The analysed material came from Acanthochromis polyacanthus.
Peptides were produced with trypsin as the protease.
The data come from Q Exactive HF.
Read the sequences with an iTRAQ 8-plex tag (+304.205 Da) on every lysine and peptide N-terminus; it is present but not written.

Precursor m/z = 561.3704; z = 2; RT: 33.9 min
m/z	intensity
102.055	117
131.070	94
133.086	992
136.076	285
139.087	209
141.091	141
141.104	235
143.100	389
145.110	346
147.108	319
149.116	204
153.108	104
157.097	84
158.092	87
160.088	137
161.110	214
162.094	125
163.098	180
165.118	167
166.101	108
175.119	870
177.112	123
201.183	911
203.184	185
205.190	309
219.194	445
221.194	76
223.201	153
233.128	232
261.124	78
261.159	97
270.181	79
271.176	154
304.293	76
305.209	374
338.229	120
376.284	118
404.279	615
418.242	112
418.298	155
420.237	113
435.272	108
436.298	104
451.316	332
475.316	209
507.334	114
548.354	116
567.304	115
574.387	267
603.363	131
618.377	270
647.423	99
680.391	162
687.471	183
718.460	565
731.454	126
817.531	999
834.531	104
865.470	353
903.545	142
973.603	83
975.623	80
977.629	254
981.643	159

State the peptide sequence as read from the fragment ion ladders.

Since the precursor at m/z 561.3704 has charge 2+, its neutral mass is 1120.726 Da.

y-ion ladder, read starting at the C-terminus, from H2O plus a proton (19.018):
y1 175.119: +156.101 = R
y3 435.272: +260.153 = a gap that fits F + L/I (order open)
y4 548.354: +113.082 = L/I
y5 647.423: +99.069 = V
y6 718.460: +71.037 = A
From the end of the y ladder to the whole peptide (MH+): 403.27 = V with the terminal +304.21

Take a proton (1.007) as the start and read the b series from the N-terminus:
b1 404.279: +403.272 = V with the terminal +304.21
b2 475.316: +71.037 = A
b3 574.387: +99.071 = V
b4 687.471: +113.084 = L/I
b5 834.531: +147.060 = F
Between the last b ion and the whole peptide (MH+ - H2O): 269.19 = a gap that fits L/I + R (order open)

Joining the ladders at b 834.531 and y 175.119: 113.09 = L/I

Result: VAVLFLR, 1120.728 Da (calculated). Telling L from I takes more than these masses.

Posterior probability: 99%
Annotation: 158.09 = y1-NH3, 175.12 = y1, 271.18 = y2-NH3, 376.28 = a1, 404.28 = b1, 418.24 = y3-NH3, 435.27 = y3, 475.32 = b2, 548.35 = y4, 574.39 = b3, 647.42 = y5, 687.47 = b4, 718.46 = y6, 834.53 = b5